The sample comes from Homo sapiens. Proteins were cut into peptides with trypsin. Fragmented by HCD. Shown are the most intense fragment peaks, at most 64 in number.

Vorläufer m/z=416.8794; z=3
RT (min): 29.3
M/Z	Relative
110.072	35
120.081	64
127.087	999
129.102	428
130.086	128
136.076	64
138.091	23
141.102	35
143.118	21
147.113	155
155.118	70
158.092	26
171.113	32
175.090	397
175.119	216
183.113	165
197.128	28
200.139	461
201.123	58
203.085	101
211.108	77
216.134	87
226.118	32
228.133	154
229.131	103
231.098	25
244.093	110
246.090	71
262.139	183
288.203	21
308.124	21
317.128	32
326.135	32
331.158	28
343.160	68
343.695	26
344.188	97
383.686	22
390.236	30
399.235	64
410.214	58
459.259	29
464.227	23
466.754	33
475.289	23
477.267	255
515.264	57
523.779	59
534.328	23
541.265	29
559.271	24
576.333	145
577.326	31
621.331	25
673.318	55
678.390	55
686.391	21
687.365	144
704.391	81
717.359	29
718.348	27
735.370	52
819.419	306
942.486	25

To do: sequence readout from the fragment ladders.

The precursor appears at m/z 416.8794 with charge 3+; its neutral mass is 1247.616 Da.

The y-ion series, read from the C-terminus, with a start of 19.018 (water plus a proton):
y1 147.113: +128.095 = K
y2 262.139: +115.026 = D
y3 390.236: +128.097 = K
y4 477.267: +87.031 = S
y5 576.333: +99.066 = V
y6 704.391: +128.058 = Q
y7 819.419: +115.028 = D
What is left from the last y ion to MH+: 429.20 = an open gap

b series, N-terminal end first, starting from the mass of a proton (1.007):
b2 203.085: +202.078 = a gap that could be A + M, or D + S, or T + T
b3 317.128: +114.043 = N

From b 317.128, y 819.419 and the neutral mass: 113.08 = L/I

Together the steps give <gap 202.078>NLDQVSKDK, with each open stretch written as its mass. L = Leu or Ile.

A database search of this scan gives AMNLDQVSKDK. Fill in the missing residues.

202.078 = AM (calculated 202.078)
Total: 1247.618 Da calculated, 1247.616 Da from the precursor.

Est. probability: 99%
Ion assignments:
* 129.102 = y1-18
* 130.086 = y1-17
* 147.113 = y1
* 175.090 = a2
* 203.085 = b2
* 262.139 = y2
* 317.128 = b3
* 331.158 = int. SKD
* 343.160 = int. NLD
* 343.695 = y6-18^2
* 344.188 = y6-17^2
* 390.236 = y3
* 410.214 = y7^2
* 459.259 = y4-18
* 466.754 = y8^2
* 477.267 = y4
* 515.264 = y9-17^2
* 523.779 = y9^2
* 576.333 = y5
* 686.391 = y6-18
* 687.365 = y6-17
* 704.391 = y6
* 819.419 = y7